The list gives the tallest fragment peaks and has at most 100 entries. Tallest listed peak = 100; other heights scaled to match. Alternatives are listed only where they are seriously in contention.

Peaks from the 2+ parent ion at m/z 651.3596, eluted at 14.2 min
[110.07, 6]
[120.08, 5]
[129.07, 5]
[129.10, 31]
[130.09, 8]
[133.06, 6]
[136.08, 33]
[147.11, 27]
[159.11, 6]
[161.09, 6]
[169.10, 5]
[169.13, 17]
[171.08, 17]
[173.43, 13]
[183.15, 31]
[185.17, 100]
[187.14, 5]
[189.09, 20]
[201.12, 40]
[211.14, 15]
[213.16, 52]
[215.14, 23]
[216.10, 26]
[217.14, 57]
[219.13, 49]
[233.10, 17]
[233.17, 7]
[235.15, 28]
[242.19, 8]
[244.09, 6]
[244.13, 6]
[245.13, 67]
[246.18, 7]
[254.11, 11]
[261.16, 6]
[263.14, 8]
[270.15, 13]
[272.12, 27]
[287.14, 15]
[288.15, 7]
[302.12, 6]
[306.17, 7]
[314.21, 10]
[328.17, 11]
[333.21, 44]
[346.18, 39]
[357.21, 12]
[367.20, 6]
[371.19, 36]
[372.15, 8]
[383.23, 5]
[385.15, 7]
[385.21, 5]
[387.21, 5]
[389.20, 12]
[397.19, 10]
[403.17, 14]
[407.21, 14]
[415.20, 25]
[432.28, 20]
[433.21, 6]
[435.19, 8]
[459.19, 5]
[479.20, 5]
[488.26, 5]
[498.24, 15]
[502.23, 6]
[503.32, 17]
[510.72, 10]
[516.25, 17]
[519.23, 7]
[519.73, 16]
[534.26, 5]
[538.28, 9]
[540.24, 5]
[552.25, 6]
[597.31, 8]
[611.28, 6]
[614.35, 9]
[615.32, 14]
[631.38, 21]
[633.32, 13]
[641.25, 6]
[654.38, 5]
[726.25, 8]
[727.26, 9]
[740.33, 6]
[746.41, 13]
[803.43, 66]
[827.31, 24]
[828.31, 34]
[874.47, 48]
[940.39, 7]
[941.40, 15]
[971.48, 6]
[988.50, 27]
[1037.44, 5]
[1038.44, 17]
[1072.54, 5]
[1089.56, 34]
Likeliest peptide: VLTNAGDQAVSVK (0.99)
Mods: none | Calculated monoisotopic mass: 1300.6987 Da | Mass error: +4.6 ppm | Matched intensity: 35% | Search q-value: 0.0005 | Measured neutral mass: 1300.705 Da | Residues whose order the peaks leave open: V1-L2
Peak assignments: y1-H2O 129.10, y1-NH3 130.09, y1 147.11, a2 185.17, b2 213.16, internal AGD 244.09, y2 246.18, internal TNA 287.14, b3 314.21, y3 333.21, internal AVSV 357.21, internal AGDQ 372.15, y4 432.28, y5 503.32, y6-NH3 614.35, y6 631.38, y7 746.41, y8 803.43, y9 874.47, y10-NH3 971.48, y10 988.50, y11-NH3 1072.54, y11 1089.56

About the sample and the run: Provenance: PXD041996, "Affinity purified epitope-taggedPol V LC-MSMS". The sample was sourced from Arabidopsis thaliana. Sample conditions: strain: T87 cell line; material: cultured cells; genotype: stably expressing 3xFLAG-10xHis-NRPE1 and GFP; extract: anti-FLAG affinity purified Pol V complex; medium: JPL3 medium. Cleavage enzyme: trypsin. Setup: Q Exactive, HCD.